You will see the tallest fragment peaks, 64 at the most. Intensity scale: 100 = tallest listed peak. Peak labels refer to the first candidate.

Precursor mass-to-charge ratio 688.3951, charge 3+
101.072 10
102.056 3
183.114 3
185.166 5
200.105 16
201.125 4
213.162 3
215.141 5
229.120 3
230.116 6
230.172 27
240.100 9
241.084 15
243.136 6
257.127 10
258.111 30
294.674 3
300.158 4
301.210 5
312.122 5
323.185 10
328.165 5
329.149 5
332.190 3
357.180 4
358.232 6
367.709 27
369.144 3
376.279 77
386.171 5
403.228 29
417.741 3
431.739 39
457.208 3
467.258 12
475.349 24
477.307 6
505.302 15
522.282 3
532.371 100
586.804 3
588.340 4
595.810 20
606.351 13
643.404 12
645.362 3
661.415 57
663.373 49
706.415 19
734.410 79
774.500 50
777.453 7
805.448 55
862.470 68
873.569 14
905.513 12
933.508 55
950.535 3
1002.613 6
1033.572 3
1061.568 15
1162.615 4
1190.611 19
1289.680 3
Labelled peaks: immonium Q = 101.07 | immonium E = 102.06 | int(VL-28) = 185.17 | int(AQ) = 200.11 | int(EV-28) = 201.13 | int(VL) = 213.16 | int(LE-28) = 215.14 | int(EV) = 229.12 | int(TGA) = 230.12 | cleaved tag = 230.17 | int(QE-18) = 240.10 | int(LE) = 243.14 | int(GAQ) = 257.13 | int(QE) = 258.11 | int(LEG) = 300.16 | b1 = 301.21 | int(AGAQ) = 328.17 | int(AQE) = 329.15 | int(QEV) = 357.18 | b2 = 358.23 | y1 = 376.28 | int(GAQE) = 386.17 | y2 = 475.35 | a3 = 477.31 | b3 = 505.30 | y3 = 532.37 | b4-18 = 588.34 | b4 = 606.35 | y4-18 = 643.40 | b5-18 = 645.36 | y4 = 661.42 | b5 = 663.37 | a6 = 706.42 | b6 = 734.41 | y5 = 774.50 | a7 = 777.45 | b7 = 805.45 | b8 = 862.47 | y6 = 873.57 | a9 = 905.51 | b9 = 933.51 | y7 = 1002.61 | a10 = 1033.57 | b10 = 1061.57 | a11 = 1162.62 | b11 = 1190.61 | b12 = 1289.68
Possible sequences:
1) (+229.16)-AGFTGAAGAQEVLEGVK(+229.16) [0.99]
Calculated monoisotopic mass: 2062.1464 Da | Explained intensity: 84% | Backbone bonds with an ion: 16 of 16 | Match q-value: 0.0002 | Organism: Desulfitobacterium hafniense | Residues whose order the peaks leave open: none

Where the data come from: The sample analysed here came from Desulfitobacterium hafniense DCB-2. Sample conditions: strain: DCB-2; material: cells; extract: OFF-Gel peptide fraction; fraction: 02. Digestion was done with trypsin. Instrument: Orbitrap Fusion Lumos, HCD.